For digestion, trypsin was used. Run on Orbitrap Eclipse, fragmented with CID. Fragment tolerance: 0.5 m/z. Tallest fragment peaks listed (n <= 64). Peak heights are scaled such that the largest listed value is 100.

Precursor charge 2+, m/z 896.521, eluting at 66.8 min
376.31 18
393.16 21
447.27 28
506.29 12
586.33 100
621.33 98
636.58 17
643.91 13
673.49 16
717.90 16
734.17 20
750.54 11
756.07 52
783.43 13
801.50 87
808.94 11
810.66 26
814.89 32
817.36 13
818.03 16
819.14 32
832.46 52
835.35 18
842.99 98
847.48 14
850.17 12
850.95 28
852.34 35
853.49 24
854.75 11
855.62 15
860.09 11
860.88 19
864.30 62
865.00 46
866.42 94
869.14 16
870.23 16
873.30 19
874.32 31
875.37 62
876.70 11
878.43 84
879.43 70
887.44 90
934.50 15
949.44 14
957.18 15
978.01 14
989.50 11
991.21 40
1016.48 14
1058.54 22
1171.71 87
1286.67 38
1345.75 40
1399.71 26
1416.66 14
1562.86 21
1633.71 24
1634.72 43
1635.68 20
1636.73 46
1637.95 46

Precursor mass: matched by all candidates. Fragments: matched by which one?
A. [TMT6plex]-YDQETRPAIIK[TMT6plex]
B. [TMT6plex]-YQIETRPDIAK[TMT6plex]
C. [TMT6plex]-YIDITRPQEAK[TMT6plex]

The answer is C.

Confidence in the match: 99%
Fragment assignments: [(376.31, "y(1) +K[TMT6plex]"), (447.27, "y(2) +A"), (801.50, "y(5) +PQE"), (1058.54, "y(7) +TR"), (1171.71, "y(8) +I"), (586.33, "y(8)(2+)"), (1286.67, "y(9) +D"), (643.91, "y(9)(2+)"), (393.16, "b(1) +[TMT6plex]-Y"), (506.29, "b(2) +I"), (621.33, "b(3) +D"), (835.35, "b(5) +IT"), (1345.75, "b(9)"), (673.49, "b(9)(2+)"), (1416.66, "b(10) +A"), (783.43, "y(5)-18"), (817.36, "b(5)-18"), (1399.71, "y(10) or b(10)-17"), (887.44, "precursor-18(2+)")]